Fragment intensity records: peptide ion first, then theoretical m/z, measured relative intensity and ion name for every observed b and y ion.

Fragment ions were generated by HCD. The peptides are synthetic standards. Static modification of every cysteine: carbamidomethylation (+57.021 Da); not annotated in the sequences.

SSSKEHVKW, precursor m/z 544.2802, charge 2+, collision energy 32
mass=175.071, height=18 <b2>
mass=205.097, height=37 <y1>
mass=333.192, height=72 <y2>
mass=413.732, height=11 <y6^2>
mass=432.261, height=10 <y3>
mass=442.235, height=73 <b8^2>
mass=457.248, height=33 <y7^2>
mass=500.764, height=14 <y8^2>
mass=519.241, height=15 <b5>
mass=569.319, height=18 <y4>
mass=656.300, height=59 <b6>
mass=698.362, height=13 <y5>
mass=755.368, height=100 <b7>
mass=883.463, height=18 <b8>
mass=913.489, height=28 <y7>

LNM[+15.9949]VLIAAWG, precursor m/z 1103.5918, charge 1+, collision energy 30
mass=228.134, height=13 <b2>
mass=262.119, height=7 <y2>
mass=333.156, height=6 <y3>
mass=375.170, height=74 <b3>
mass=474.238, height=100 <b4>
mass=517.277, height=8 <y5>
mass=587.322, height=63 <b5>
mass=630.361, height=10 <y6>
mass=700.406, height=15 <b6>
mass=771.443, height=19 <b7>
mass=842.480, height=12 <b8>

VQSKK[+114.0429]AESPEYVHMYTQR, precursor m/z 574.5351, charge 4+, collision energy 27
mass=175.119, height=2 <y1>
mass=228.134, height=15 <b2>
mass=229.138, height=2 <b5^3>
mass=343.203, height=1 <b5^2>
mass=378.722, height=2 <b6^2>
mass=404.225, height=2 <y3>
mass=418.198, height=11 <y6^2>
mass=441.877, height=11 <y10^3>
mass=443.243, height=4 <b7^2>
mass=467.732, height=3 <y7^2>
mass=470.887, height=4 <y11^3>
mass=486.759, height=3 <b8^2>
mass=533.271, height=3 <b13^3>
mass=549.263, height=7 <y8^2>
mass=567.289, height=9 <y4>
mass=613.785, height=1 <y9^2>
mass=618.293, height=3 <y14^3>
mass=660.991, height=5 <y15^3>
mass=662.311, height=39 <y10^2>
mass=681.338, height=5 <b11^2>
mass=690.002, height=100 <y16^3>
mass=698.329, height=15 <y5>
mass=705.827, height=23 <y11^2>
mass=730.873, height=2 <b12^2>
mass=732.688, height=27 <y17^3>
mass=770.348, height=12 <y12^2>
mass=799.402, height=2 <b13^2>
mass=805.867, height=11 <y13^2>
mass=835.388, height=15 <y6>
mass=926.936, height=5 <y14^2>
mass=934.456, height=3 <y7>
mass=972.511, height=3 <b8>
mass=1097.520, height=2 <y8>

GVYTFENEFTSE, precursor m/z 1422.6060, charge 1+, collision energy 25
mass=320.160, height=4 <b3>
mass=421.208, height=9 <b4>
mass=483.209, height=7 <y4>
mass=568.277, height=11 <b5>
mass=612.251, height=5 <y5>
mass=697.319, height=26 <b6>
mass=726.294, height=26 <y6>
mass=811.362, height=25 <b7>
mass=855.337, height=23 <y7>
mass=940.405, height=100 <b8>
mass=1002.405, height=13 <y8>
mass=1087.473, height=62 <b9>
mass=1103.453, height=12 <y9>
mass=1188.521, height=51 <b10>
mass=1266.516, height=16 <y10>
mass=1275.553, height=16 <b11>

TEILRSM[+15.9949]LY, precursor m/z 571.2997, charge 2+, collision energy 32
mass=182.081, height=63 <y1>
mass=231.098, height=100 <b2>
mass=295.165, height=17 <y2>
mass=344.182, height=9 <b3>
mass=424.221, height=6 <b7^2>
mass=613.367, height=12 <b5>
mass=685.334, height=22 <y5>
mass=798.418, height=52 <y6>
mass=911.502, height=89 <y7>
mass=960.518, height=16 <b8>
mass=1040.544, height=7 <y8>

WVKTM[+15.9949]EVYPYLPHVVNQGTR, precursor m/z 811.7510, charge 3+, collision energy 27
mass=286.155, height=12 <b2>
mass=414.250, height=6 <b3>
mass=504.273, height=100 <y9^2>
mass=515.298, height=12 <b4>
mass=560.815, height=6 <y10^2>
mass=575.290, height=12 <y5>
mass=575.784, height=12 <b9^2>
mass=657.315, height=6 <b10^2>
mass=674.358, height=29 <y6>
mass=690.873, height=29 <y12^2>
mass=772.404, height=24 <y13^2>
mass=773.426, height=29 <y7>
mass=821.939, height=12 <y14^2>
mass=830.913, height=12 <b13^2>
mass=886.460, height=12 <y15^2>
mass=890.444, height=12 <b7>
mass=910.485, height=6 <y8>
mass=959.978, height=24 <y16^2>
mass=1007.538, height=94 <y9>
mass=1010.501, height=41 <y17^2>
mass=1053.507, height=12 <b8>
mass=1074.549, height=24 <y18^2>
mass=1313.623, height=6 <b10>
mass=1380.738, height=18 <y12>
mass=1426.708, height=18 <b11>

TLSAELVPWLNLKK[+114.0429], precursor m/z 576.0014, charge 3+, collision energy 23
mass=215.139, height=39 <b2>
mass=261.156, height=4 <y1>
mass=302.171, height=5 <b3>
mass=365.235, height=4 <y5^2>
mass=373.208, height=3 <b4>
mass=389.251, height=3 <y2>
mass=502.251, height=4 <b5>
mass=502.335, height=4 <y3>
mass=506.801, height=100 <y7^2>
mass=556.335, height=13 <y8^2>
mass=612.877, height=2 <y9^2>
mass=615.335, height=16 <b6>
mass=616.378, height=26 <y4>
mass=677.398, height=4 <y10^2>
mass=712.917, height=3 <y11^2>
mass=714.403, height=15 <b7>
mass=729.462, height=15 <y5>
mass=756.433, height=51 <y12^2>
mass=811.456, height=3 <b8>
mass=915.541, height=7 <y6>
mass=997.535, height=5 <b9>
mass=1012.594, height=61 <y7>
mass=1111.662, height=3 <y8>

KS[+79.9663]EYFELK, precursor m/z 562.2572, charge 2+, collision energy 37
mass=147.113, height=95 <y1>
mass=260.197, height=100 <y2>
mass=296.101, height=5 <b2>
mass=389.239, height=22 <y3>
mass=536.308, height=32 <y4>
mass=588.207, height=3 <b4>
mass=699.371, height=48 <y5>
mass=828.414, height=48 <y6>